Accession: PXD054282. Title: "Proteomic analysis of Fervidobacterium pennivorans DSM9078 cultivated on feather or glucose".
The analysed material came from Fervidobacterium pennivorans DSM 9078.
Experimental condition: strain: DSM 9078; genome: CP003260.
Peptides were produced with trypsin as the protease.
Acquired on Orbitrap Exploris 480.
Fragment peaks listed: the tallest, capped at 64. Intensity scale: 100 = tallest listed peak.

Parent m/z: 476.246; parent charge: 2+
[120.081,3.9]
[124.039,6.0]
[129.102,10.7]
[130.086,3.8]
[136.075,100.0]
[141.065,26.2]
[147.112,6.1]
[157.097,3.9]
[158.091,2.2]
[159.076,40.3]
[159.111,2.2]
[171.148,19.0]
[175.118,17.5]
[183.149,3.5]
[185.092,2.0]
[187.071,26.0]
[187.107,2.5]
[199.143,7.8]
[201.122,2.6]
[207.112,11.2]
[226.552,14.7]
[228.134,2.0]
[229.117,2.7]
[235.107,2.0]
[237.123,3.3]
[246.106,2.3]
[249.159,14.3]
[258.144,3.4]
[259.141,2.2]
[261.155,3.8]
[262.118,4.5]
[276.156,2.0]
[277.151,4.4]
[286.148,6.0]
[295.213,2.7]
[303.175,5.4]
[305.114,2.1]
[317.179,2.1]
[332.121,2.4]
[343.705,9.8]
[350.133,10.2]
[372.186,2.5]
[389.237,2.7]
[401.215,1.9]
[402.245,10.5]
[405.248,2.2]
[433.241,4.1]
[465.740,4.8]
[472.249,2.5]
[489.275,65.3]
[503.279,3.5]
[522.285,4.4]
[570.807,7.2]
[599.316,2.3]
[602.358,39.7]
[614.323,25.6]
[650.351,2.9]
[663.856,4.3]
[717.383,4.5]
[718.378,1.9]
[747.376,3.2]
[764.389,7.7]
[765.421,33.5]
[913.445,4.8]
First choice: GEYLSVQR [firm]
PTMs: none
Theoretical neutral mass: 950.4821 Da
Explained intensity: 61%
Protein match: Rad50/SbcC-type AAA domain-containing protein (Ferpe_1043, H9UCA7)
Position in protein: 543-550
Organism: Fervidobacterium pennivorans
Measured neutral mass: 950.477 Da
Annotated peaks:
immonium Y 136.08
y1-NH3 158.09
a2 159.08
internal SV-CO 159.11
y1 175.12
b2 187.07
internal SV 187.11
internal LS 201.12
internal VQ 228.13
internal YL-CO 249.16
internal YL 277.15
y2-NH3 286.15
y2 303.18
b3-H2O 332.12
b3 350.13
y3 402.25
y4-NH3 472.25
y4 489.28
y5 602.36
y6 765.42